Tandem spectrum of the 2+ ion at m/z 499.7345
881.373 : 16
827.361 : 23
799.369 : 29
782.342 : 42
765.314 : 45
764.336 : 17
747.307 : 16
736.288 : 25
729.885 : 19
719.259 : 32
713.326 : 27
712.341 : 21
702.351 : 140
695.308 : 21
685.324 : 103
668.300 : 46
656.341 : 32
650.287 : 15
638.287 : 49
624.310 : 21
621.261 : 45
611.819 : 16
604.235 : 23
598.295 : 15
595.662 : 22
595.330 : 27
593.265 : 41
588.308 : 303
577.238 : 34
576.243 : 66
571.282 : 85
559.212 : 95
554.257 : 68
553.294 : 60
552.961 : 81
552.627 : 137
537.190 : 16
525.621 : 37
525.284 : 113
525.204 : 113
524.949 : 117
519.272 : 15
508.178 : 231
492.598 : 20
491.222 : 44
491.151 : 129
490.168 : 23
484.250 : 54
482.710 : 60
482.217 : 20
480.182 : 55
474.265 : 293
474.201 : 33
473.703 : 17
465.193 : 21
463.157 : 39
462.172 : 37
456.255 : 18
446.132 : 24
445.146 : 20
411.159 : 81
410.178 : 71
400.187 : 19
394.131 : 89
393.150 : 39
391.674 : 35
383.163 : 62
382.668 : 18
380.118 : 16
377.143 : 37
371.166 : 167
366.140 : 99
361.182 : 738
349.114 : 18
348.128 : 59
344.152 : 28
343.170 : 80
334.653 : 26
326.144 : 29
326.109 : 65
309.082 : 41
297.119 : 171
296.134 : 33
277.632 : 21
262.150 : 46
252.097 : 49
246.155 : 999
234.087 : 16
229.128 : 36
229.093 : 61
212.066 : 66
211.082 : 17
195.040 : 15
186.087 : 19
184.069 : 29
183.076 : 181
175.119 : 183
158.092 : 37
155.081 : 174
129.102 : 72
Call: (pyro)-QANNNIDAR
Match confidence: 99%
Modified residues: cyclisation to pyroglutamate on the N-terminus; Formula: C39H63N15O16; Calculated monoisotopic mass: 997.4577 Da; Explained intensity: 60%; Cleavages seen: 7 of 8; Protein's organism: Homo sapiens; Residues whose order the peaks leave open: Q1-A2
Peak labels: [(155.081, "a2"), (158.092, "y1-NH3"), (175.119, "y1"), (183.076, "b2"), (186.087, "internal AN"), (229.093, "internal NN"), (229.128, "y2-NH3"), (246.155, "y2"), (297.119, "b3"), (343.170, "y3-H2O"), (344.152, "y3-NH3"), (361.182, "y3"), (383.163, "a4"), (393.150, "b4-H2O"), (394.131, "b4-NH3"), (400.187, "y7-NH3^2"), (411.159, "b4"), (456.255, "y4-H2O"), (474.265, "y4"), (491.222, "parent-NH3^2"), (508.178, "b5-NH3"), (525.204, "b5"), (571.282, "y5-NH3"), (588.308, "y5"), (621.261, "b6-NH3"), (638.287, "b6"), (685.324, "y6-NH3"), (702.351, "y6"), (736.288, "b7-NH3"), (799.369, "y7-NH3")]

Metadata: Sample: Homo sapiens. Proteins were digested with trypsin. The fragmentation method was HCD.